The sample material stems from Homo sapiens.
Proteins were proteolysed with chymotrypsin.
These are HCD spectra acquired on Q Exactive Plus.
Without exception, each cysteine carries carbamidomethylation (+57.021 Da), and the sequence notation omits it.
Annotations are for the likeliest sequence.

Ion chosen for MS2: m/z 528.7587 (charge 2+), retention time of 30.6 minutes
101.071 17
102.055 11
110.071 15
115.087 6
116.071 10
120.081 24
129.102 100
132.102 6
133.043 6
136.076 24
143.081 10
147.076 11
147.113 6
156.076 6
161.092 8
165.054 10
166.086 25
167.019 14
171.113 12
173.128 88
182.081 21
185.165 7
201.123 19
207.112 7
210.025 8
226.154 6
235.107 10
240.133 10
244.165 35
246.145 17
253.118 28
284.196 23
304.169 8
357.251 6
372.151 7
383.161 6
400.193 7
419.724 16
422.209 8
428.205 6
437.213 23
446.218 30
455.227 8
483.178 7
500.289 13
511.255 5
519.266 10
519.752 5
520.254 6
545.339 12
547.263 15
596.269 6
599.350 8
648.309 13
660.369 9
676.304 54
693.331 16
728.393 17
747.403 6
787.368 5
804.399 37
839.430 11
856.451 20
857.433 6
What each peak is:
y1	166.086
y2	253.118
b3	400.193
b4	547.263
b5	676.304
b6	804.399
b7²⁺	446.218
y2-H2O	235.107
b6-NH3	787.368
b7-H2O²⁺	437.213
a4	519.266
a5	648.309
p-H2O²⁺	519.752
E immonium	102.055
F immonium	120.081
p-H2O²⁺ iso1	520.254
Possible peptides:
1. RENFEKSF (secure)
PTMs: none; Chemical formula: C47H69N13O15; Precursor error: -0.7 ppm; Bond coverage: 5 of 7; Observed mass: 1055.503 Da; Order not shown by the fragments: R1-N3